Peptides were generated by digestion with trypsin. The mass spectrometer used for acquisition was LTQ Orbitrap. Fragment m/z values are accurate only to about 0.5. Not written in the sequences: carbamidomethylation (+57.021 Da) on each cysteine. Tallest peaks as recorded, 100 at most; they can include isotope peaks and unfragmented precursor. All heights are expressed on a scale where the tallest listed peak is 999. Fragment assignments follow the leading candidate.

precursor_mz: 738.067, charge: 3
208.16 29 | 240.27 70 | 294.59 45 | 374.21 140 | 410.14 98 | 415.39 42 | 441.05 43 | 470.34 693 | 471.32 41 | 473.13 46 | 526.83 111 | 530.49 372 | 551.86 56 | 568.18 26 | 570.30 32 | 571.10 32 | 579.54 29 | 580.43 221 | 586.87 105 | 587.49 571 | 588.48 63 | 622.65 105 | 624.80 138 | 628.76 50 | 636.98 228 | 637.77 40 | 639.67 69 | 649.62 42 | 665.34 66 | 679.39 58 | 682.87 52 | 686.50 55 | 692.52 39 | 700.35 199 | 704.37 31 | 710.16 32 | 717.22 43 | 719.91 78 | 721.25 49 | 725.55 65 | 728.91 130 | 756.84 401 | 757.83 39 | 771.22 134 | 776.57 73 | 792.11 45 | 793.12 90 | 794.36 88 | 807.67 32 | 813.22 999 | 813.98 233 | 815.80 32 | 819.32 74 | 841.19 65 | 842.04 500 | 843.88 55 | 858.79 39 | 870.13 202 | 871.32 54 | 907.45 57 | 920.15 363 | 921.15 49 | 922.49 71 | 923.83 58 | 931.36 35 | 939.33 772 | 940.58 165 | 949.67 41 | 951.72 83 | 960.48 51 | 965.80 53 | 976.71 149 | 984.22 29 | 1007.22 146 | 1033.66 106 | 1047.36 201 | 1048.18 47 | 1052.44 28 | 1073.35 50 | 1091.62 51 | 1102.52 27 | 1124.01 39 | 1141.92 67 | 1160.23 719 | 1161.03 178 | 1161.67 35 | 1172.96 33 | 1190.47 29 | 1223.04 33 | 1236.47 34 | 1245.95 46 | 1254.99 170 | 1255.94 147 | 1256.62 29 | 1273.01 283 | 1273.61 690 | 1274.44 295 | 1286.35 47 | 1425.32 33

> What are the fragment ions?
374.21: y3, 473.13: y4, 530.49: y5, 587.49: y6, 700.35: y7, 771.22: y8, 939.33: y10, 470.34: y10²⁺, 526.83: y11²⁺, 415.39: b4, 1047.36: b9, 1273.61: b11, 756.84: b14²⁺, 813.22: b15²⁺, 842.04: b16²⁺, 920.15: b18²⁺, 976.71: b19²⁺, 1033.66: b20²⁺, 570.30: y6-NH3, 588.48: y6 13C, 1048.18: b9 13C, 1274.44: b11 13C

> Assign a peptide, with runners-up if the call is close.
SLLTEECDVLIPAALGGVINK
Confidence: almost certain

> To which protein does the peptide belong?
Glutamate dehydrogenase 1, mitochondrial (GDH1, Q852M0), residues 276 to 296.

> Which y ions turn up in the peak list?
y3, y4, y5, y6, y7, y8, y10 and y11.

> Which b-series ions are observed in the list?
b4, b9, b11, b14, b15, b16, b18, b19 and b20.

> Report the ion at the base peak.
At m/z 813.22: b15²⁺, corresponding to the first 15 residues (SLLTEECDVLIPAAL), charge 2+.